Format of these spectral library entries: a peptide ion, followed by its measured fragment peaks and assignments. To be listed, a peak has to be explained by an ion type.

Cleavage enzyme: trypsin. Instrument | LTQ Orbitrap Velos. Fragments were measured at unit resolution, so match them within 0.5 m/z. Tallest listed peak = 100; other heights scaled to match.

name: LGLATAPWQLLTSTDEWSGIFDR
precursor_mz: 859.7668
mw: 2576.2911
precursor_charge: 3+
moz: [437.25, 527.37, 607.37, 608.33, 633.57, 694.43, 695.49, 840.67, 880.36, 881.47, 942.35, 977.55, 985.89, 1005.81, 1009.60, 1051.70, 1061.79, 1071.29, 1124.47, 1144.81, 1164.74, 1165.69]
rel: [63, 35, 100, 31, 25, 73, 19, 19, 41, 20, 31, 18, 41, 41, 28, 22, 22, 73, 23, 20, 23, 18]
ion: ["y3", "b6", "y5", "y5 isotope", "b12(2+)", "y6", "y6 isotope", "b16-H2O(2+)", "y7", "y7 isotope", "b17(2+)", "y16(2+)", "b18(2+)", "b19-H2O(2+)", "y8", "b10", "y18(2+)", "b20(2+)", "y9", "b21(2+)", "b11", "b11 isotope"]
Chance of being right: 99%

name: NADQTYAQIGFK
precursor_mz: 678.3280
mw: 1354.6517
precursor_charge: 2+
moz: [351.25, 429.22, 464.36, 513.28, 530.27, 585.99, 592.48, 663.34, 664.36, 669.22, 693.39, 826.49, 827.52, 892.42, 927.56, 928.55, 988.50, 1005.52, 1055.61, 1056.60, 1170.63, 1171.63]
rel: [56, 21, 42, 17, 45, 30, 40, 97, 35, 100, 17, 94, 39, 17, 79, 35, 18, 39, 37, 22, 54, 29]
ion: ["y3", "b4", "y4", "b5-NH3", "b5", "y10(2+)", "y5", "y6", "y6 isotope", "p-H2O(2+)", "b6", "y7", "y7 isotope", "b8", "y8", "y8 isotope", "b9-NH3", "b9", "y9", "y9 isotope", "y10", "y10 isotope"]
Chance of being right: 99%